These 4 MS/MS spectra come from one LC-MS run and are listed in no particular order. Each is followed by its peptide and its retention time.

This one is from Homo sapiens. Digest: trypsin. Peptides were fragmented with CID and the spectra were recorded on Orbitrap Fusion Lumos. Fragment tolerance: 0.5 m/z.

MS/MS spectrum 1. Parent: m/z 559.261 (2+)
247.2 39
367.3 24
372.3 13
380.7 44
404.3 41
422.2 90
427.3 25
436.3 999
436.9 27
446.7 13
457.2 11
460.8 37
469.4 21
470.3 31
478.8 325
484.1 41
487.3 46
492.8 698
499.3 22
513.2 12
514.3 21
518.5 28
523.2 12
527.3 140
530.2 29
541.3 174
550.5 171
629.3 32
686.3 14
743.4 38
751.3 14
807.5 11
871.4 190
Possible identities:
* [TMT6plex]-HM[Oxidation]DGGQID (prob. 0.99)
Assigned peaks:
- y2, 247.2
- b1, 367.3
- b6^2+, 436.3
- b7^2+, 492.8
- b2, 514.3
- prec-H2O^2+, 550.5
- b3, 629.3
- b4, 686.3
- b5, 743.4
- b6, 871.4
Eluted at 10.4 min

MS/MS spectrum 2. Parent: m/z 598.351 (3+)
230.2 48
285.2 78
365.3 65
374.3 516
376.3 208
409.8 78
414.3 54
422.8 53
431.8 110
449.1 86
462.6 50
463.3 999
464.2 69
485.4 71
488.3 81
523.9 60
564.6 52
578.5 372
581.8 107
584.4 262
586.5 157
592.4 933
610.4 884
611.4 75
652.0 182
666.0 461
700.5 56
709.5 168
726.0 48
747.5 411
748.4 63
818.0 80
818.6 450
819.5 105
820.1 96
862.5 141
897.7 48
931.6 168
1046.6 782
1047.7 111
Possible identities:
* [TMT6plex]-LAAVYALDHFSK[TMT6plex] (prob. 0.99)
Assigned peaks:
- y4^2+ or b5^2+, 374.3
- y1, 376.3
- b6^2+, 409.8
- b2, 414.3
- y5^2+, 431.8
- y2, 463.3
- y2 isotope, 464.2
- b3, 485.4
- y6^2+, 488.3
- b4, 584.4
- y3, 610.4
- y3 isotope, 611.4
- b10^2+, 666.0
- b11-H2O^2+, 700.5
- b11^2+, 709.5
- y11^2+, 726.0
- y4 or b5, 747.5
- b6, 818.6
- b6 isotope, 819.5
- y5, 862.5
- b7, 931.6
- y7 or b8, 1046.6
Eluted at 155.6 min

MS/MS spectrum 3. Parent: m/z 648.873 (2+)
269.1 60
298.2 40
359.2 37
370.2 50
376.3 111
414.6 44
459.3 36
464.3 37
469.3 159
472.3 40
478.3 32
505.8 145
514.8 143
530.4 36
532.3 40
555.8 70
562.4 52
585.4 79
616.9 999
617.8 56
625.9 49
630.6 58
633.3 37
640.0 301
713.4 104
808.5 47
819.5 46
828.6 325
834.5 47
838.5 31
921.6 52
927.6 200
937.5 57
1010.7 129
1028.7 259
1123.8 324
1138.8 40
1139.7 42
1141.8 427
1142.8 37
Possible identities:
* [TMT6plex]-EIIQDVTLH (prob. 0.99)
Assigned peaks:
- y2, 269.1
- b1, 359.2
- y3, 370.2
- y4, 469.3
- b2, 472.3
- b3, 585.4
- prec-H2O^2+, 640.0
- b4, 713.4
- y7-NH3, 808.5
- b5, 828.6
- y8-NH3, 921.6
- b6, 927.6
- b7-H2O, 1010.7
- b7, 1028.7
- b8-H2O, 1123.8
- b8, 1141.8
- b8 isotope, 1142.8
Eluted at 92.2 min

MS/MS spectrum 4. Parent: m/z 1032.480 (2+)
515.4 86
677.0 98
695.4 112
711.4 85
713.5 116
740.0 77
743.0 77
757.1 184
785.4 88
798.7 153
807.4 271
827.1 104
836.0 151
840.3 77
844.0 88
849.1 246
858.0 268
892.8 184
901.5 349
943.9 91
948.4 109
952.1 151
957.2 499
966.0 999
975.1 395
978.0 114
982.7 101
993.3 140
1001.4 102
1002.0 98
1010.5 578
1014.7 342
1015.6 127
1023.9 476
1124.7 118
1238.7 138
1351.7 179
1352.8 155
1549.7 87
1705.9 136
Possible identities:
* [TMT6plex]-ERPTPSLNNNC[Carbamidomethyl]TTSED (prob. 0.99)
Assigned peaks:
- b2, 515.4
- b10^2+, 677.0
- b4-H2O, 695.4
- b4, 713.5
- b11^2+, 757.1
- b12^2+, 807.4
- b13^2+, 858.0
- b14^2+, 901.5
- b15-H2O^2+, 957.2
- b15^2+, 966.0
- a7, 982.7
- b7, 1010.5
- prec-H2O^2+, 1023.9
- b8, 1124.7
- b9, 1238.7
- y12, 1351.7
- y14, 1549.7
- y15, 1705.9
Eluted at 21.4 min